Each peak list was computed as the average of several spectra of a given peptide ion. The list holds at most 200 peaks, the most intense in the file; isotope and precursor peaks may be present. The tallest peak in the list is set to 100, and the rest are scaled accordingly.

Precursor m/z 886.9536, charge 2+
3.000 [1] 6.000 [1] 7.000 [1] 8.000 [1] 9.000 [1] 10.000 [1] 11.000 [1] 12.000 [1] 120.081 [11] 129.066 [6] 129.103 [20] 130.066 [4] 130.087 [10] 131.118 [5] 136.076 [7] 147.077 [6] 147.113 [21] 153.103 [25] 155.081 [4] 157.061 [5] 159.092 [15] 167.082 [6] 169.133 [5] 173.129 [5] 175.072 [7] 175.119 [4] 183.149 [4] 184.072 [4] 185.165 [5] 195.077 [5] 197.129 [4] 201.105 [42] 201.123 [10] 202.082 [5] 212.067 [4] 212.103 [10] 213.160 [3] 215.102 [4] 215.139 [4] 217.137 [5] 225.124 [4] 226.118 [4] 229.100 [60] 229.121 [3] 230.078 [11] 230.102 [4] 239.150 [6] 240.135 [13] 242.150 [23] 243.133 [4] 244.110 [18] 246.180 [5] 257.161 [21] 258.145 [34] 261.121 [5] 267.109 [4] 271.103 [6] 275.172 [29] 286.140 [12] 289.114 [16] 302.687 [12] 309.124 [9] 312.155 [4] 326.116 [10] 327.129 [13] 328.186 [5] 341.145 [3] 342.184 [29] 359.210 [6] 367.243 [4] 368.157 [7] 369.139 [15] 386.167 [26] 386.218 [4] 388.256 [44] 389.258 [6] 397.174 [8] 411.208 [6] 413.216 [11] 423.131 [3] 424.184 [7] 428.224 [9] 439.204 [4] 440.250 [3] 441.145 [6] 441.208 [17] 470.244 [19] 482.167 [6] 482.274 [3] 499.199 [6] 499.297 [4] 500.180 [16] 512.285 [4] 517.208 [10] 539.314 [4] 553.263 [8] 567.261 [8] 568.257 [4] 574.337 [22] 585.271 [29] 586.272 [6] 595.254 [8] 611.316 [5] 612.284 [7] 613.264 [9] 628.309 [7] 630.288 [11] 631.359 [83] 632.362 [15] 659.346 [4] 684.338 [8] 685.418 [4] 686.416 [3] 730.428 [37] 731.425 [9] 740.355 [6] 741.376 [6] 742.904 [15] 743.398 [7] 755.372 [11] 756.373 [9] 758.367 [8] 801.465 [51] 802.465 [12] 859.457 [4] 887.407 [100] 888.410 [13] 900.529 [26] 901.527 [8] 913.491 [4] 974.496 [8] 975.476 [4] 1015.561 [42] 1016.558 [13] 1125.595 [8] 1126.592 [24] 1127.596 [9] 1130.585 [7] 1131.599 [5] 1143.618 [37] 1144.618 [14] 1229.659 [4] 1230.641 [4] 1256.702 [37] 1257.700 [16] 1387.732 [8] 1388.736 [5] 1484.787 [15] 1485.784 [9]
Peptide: SSNPMLQDVAVGWLQK
Reliability: very strong, 99%
Modifications: none
Share of listed intensity explained: 67%
Bond coverage: 14 of 15
Fragment assignments: 147.113 y1, 275.172 y2, 388.256 y3, 574.337 y4, 631.359 y5, 730.428 y6, 801.465 y7, 900.529 y8, 1015.561 y9, 1143.618 y10, 1256.702 y11, 1387.732 y12, 1484.787 y13, 742.904 y13++, 175.072 b2, 289.114 b3, 386.167 b4, 517.208 b5, 630.288 b6, 129.103 y1-H2O, 130.087 y1-NH3, 257.161 y2-H2O, 258.145 y2-NH3, 1125.595 y10-H2O, 1126.592 y10-NH3, 157.061 b2-H2O, 271.103 b3-H2O, 368.157 b4-H2O, 369.139 b4-NH3, 499.199 b5-H2O, 500.180 b5-NH3, 612.284 b6-H2O, 613.264 b6-NH3, 147.077 a2, 261.121 a3, 184.072 internal SN-H2O, 201.105 internal PM-CO, 202.082 internal SN, 212.103 internal NP, 215.102 internal DV, 229.100 internal PM, 242.150 internal LQ, 244.110 internal GW, 286.140 internal DVA, 342.184 internal PML, 428.224 internal WLQ, 470.244 internal PMLQ, 585.271 internal PMLQD, 684.338 internal PMLQDV, 159.092 immonium W, 230.102 internal PM M+1, 389.258 y3 M+1, 586.272 internal PMLQD M+1, 632.362 y5 M+1, 731.425 y6 M+1, 743.398 y13++ M+1, 802.465 y7 M+1, 901.527 y8 M+1, 1016.558 y9 M+1, 1127.596 y10-NH3 M+1, 1144.618 y10 M+1, 1257.700 y11 M+1, 1388.736 y12 M+1, 1485.784 y13 M+1

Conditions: Organism of origin: Escherichia coli. The fragmentation method was HCD.